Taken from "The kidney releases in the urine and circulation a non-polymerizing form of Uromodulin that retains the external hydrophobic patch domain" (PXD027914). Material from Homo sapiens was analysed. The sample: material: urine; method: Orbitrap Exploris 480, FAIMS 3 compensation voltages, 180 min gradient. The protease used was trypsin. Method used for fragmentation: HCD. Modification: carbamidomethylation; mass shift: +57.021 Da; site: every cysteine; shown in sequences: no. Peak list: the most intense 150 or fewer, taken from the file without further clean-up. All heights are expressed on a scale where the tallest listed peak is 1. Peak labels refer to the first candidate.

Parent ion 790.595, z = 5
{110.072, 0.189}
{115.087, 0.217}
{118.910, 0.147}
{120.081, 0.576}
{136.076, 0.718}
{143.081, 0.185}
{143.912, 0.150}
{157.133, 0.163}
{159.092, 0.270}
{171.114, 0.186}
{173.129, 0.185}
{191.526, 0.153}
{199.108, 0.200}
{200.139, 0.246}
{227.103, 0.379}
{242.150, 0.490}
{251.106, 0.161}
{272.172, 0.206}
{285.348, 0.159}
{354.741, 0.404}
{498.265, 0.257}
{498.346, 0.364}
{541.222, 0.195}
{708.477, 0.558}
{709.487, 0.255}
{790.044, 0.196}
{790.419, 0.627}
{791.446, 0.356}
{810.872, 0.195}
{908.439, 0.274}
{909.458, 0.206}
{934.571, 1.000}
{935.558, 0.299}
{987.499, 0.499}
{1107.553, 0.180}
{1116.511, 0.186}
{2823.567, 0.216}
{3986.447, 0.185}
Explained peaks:
934.571  y8
120.081  immonium F
708.477  y6
242.150  b2
354.741  y6^2
227.103  int(PE)
498.346  y4
498.265  b5
709.487  y6 13C
115.087  a1
272.172  y2
199.108  int(PE-CO)
541.222  int(PGEQE)
171.114  int(VA)
143.081  b1
Possible sequences:
1. [Carbamyl]-VVAQGVGIPEDSIFTMADRGECVPGEQEPEPILIPR, possible, 40%
Measured neutral mass: 3947.939 Da